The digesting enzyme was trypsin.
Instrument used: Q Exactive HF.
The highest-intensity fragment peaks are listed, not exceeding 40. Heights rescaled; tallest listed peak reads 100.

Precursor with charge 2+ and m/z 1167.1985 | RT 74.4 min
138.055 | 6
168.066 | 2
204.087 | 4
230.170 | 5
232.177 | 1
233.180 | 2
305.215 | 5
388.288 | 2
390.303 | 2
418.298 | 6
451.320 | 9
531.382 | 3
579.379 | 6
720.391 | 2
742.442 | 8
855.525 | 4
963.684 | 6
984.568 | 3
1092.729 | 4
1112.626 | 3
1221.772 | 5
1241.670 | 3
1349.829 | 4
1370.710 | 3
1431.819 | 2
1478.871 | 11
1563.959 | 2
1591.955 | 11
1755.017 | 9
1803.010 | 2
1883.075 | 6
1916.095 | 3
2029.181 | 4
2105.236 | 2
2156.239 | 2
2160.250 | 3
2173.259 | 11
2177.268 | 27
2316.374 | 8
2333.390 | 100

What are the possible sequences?
[TMTpro]-ILK[TMTpro]EEQELYQK[TMTpro], firm

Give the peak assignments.
451.32: y1, 579.38: y2, 742.44: y3, 855.53: y4, 984.57: y5, 1112.63: y6, 1241.67: y7, 1370.71: y8, 1803.01: y9, 1916.10: y10, 418.30: b1, 531.38: b2, 963.68: b3, 1092.73: b4, 1221.77: b5, 1349.83: b6, 1478.87: b7, 1591.96: b8, 1755.02: b9, 1883.08: b10, 390.30: a1, 1563.96: a8, 2333.39: parent, 305.22: cleaved tag